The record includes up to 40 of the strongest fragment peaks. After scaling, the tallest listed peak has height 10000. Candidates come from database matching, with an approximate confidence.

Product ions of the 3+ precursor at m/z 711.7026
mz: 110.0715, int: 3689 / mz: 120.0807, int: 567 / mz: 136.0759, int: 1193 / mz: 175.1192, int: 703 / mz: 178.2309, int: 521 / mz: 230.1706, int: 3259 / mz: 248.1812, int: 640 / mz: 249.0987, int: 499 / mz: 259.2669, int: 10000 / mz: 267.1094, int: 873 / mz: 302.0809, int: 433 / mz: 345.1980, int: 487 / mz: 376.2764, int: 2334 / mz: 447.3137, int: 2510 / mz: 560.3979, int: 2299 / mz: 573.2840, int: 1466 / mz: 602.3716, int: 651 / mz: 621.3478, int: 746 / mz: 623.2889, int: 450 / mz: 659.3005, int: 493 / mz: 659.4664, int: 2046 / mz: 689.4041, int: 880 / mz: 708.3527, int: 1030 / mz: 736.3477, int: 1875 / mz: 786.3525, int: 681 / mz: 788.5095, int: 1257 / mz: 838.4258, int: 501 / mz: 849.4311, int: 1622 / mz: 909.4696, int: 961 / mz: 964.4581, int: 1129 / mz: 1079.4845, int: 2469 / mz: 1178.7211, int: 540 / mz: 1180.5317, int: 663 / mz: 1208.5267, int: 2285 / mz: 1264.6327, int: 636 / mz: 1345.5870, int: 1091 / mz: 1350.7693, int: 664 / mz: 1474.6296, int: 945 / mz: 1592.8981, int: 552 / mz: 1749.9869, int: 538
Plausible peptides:
* [TMT6plex]-DNNYLDDEHEVIAK[TMT6plex], secure, 99%
Calculated monoisotopic mass: 2132.0792 Da; Share of listed intensity explained: 62%; Cleavages seen: 12 of 13; Protein's organism: Bacillus subtilis; Order taken from the database: none
Assignments: 110.07 [imm. H], 136.08 [imm. Y], 230.17 [intact tag], 249.10 [int EH-H2O], 267.11 [int EH], 345.20 [b1], 376.28 [y1], 447.31 [y2], 560.40 [y3], 573.28 [b3], 659.47 [y4], 708.35 [a4], 736.35 [b4], 788.51 [y5], 849.43 [b5], 964.46 [b6], 1079.48 [b7], 1180.53 [a8], 1208.53 [b8], 1345.59 [b9], 1474.63 [b10]

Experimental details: Sample: Bacillus subtilis PY79. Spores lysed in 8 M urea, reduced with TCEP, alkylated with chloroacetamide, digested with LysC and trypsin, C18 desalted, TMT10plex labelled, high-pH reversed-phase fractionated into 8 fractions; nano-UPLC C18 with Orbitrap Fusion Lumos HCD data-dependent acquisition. Conditions of this sample: strain: PY79; material: mature spores; extract: high pH reversed-phase peptide fraction; fraction: 2. Digestion enzyme: trypsin.